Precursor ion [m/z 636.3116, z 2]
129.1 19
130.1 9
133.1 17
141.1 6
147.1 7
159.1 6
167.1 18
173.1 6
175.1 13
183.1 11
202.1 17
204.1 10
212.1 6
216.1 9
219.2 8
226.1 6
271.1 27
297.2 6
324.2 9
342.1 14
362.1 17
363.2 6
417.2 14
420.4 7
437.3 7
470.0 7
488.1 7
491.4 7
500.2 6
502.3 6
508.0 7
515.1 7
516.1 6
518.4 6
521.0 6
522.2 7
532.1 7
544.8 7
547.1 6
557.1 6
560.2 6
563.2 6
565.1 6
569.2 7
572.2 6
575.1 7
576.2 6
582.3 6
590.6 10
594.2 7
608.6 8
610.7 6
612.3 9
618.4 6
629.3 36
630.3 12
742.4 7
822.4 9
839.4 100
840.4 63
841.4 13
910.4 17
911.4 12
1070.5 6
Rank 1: SNC[Carbamidomethyl]APLPDNKR
Probability: 99%
Alternative assignments: -
Formula: C51H86N18O18S; Monoisotopic mass: 1270.6088 Da; Mass error: -0.1 ppm; Cleavages seen: 7 of 10; Measured neutral mass: 1270.609 Da; Residues whose order the peaks leave open: S1-N2, P7-D8, N9-K10
Fragment ions: {"175.1": "y1", "202.1": "b2", "362.1": "b3", "417.2": "y3", "420.4": "y7++", "502.3": "a5", "612.3": "y5-NH3", "629.3": "y5", "630.3": "y5 13C", "742.4": "y6", "822.4": "y7-NH3", "839.4": "y7", "840.4": "y7 13C", "910.4": "y8", "911.4": "y8 13C", "1070.5": "y9"}

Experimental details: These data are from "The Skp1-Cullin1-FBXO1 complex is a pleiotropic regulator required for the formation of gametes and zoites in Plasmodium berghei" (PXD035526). The origin of the sample is Plasmodium berghei anka. The sample: strain: ANKA; extract: anti-HA co-immunoprecipitation. The fragment scans are low resolution (about ±0.5 m/z).